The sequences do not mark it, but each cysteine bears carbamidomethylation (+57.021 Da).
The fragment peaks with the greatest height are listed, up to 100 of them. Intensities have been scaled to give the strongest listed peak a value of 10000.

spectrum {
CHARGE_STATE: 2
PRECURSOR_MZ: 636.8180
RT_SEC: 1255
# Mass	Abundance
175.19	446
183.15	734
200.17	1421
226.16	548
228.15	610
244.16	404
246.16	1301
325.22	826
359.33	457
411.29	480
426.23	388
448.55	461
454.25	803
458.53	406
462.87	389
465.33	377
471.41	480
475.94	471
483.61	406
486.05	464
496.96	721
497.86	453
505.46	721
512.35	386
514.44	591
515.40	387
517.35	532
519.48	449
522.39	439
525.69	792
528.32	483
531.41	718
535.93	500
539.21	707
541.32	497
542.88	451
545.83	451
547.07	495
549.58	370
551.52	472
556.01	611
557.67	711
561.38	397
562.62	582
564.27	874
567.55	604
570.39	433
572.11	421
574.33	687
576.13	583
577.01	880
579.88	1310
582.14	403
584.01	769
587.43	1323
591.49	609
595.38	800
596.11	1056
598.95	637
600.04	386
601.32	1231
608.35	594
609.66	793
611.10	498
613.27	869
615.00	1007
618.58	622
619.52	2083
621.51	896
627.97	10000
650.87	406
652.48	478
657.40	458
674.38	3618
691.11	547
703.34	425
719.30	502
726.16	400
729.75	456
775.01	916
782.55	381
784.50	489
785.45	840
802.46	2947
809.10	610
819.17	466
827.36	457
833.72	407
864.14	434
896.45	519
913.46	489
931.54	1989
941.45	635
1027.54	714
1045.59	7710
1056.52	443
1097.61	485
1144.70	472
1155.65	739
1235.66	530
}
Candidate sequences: {"QVNEQSNNIAR": "99%"}
PTMs: none; Chemical formula: C50H85N19O20; Precursor mass error: -0.3 ppm; Intensity explained: 43%; Bonds covered: 9 of 10; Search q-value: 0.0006; Observed mass: 1271.621 Da; Order not shown by the fragments: none
Matched peaks: 175.19 (y_1) | 200.17 (a_2) | 246.16 (y_2) | 325.22 (b_3-NH3) | 359.33 (y_3) | 454.25 (b_4-NH3) | 471.41 (b_4) | 570.39 (y_5-NH3) | 587.43 (y_5) | 627.97 (prec-H2O++) | 657.40 (y_6-NH3) | 674.38 (y_6) | 784.50 (y_7-H2O) | 785.45 (y_7-NH3) | 802.46 (y_7) | 896.45 (b_8-H2O) | 913.46 (y_8-H2O) | 931.54 (y_8) | 1045.59 (y_9) | 1144.70 (y_10)

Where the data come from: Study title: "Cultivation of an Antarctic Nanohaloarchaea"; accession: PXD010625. Sample details: run type: fraction series; organism: Candidatus Nanohaloarchaeum antarcticus with Halorubrum lacusprofundi (enrichment co-culture); material: cells (whole cell protein extract); extract: SDS-PAGE gel slice, in-gel trypsin digest; fraction: gel slice 52-95 kDa. Digestion protease: trypsin. Instrument = Orbitrap Fusion Lumos. Low-resolution MS/MS; allow 0.5 m/z on fragment masses.